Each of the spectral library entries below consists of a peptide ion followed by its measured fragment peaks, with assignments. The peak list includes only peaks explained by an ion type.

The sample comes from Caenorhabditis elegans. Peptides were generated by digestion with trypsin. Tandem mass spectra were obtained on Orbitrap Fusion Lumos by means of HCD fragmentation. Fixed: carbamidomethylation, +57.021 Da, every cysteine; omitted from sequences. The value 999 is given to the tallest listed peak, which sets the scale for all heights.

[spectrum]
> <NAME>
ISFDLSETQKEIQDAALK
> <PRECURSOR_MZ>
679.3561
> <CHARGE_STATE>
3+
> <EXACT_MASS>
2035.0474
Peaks
'120.081','222' = imm(F)
'129.103','104' = y1-18
'147.113','153' = y1
'173.129','346' = a2
'183.113','62' = b2-18
'201.124','420' = b2
'207.113','76' = internal SF-28
'229.119','63' = internal DL
'235.108','92' = internal SF
'260.197','131' = y2
'263.102','92' = internal FD
'350.137','250' = internal SFD
'402.273','194' = y4
'463.223','118' = b4
'517.301','84' = y5
'645.363','107' = y6
'687.369','168' = y12^2+
'730.888','457' = y13^2+
'758.444','124' = y7
'787.428','349' = y14^2+
'844.943','464' = y15^2+
'887.483','221' = y8
'918.477','772' = y16^2+
'952.988','134' = y17-18^2+
'961.994','999' = y17^2+
'1015.578','239' = y9
'1244.687','123' = y11
'1460.753','120' = y13
Reliability: firm

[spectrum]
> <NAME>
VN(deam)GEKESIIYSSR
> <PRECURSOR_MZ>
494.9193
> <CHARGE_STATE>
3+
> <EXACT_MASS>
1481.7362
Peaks
'136.076','78' = imm(Y)
'158.093','19' = y1-17
'173.056','14' = internal N(deam)G
'175.119','60' = y1
'215.103','24' = b2
'240.135','46' = internal EK-18
'245.126','34' = y2-17
'249.160','40' = internal IY-28
'256.628','28' = y4^2+
'258.146','23' = internal EK
'262.152','51' = y2
'277.156','17' = internal IY
'302.099','50' = internal N(deam)GE
'332.158','43' = y3-17
'349.185','327' = y3
'364.170','10' = b7-18^2+
'373.172','10' = b7^2+
'401.169','18' = b4
'430.196','36' = internal N(deam)GEK
'458.264','18' = internal KESI
'512.250','999' = y4
'529.262','39' = b5
'533.287','15' = y9-17^2+
'541.800','87' = y9^2+
'597.321','12' = y10-18^2+
'606.323','12' = y10^2+
'607.321','21' = y5-18
'625.334','517' = y5
'625.826','12' = y11-18^2+
'634.831','76' = y11^2+
'640.298','39' = b6-18
'658.309','34' = b6
'683.341','80' = y12-18^2+
'683.838','108' = y12-17^2+
'692.345','427' = y12^2+
'727.331','94' = b7-18
'738.419','73' = y6
'745.341','145' = b7
'825.450','275' = y7
'830.431','45' = a8
'840.415','120' = b8-18
'858.426','281' = b8
'936.480','28' = y8-18
'953.493','16' = b9-18
'954.494','278' = y8
'971.513','27' = b9
'1082.593','38' = y9
Reliability: firm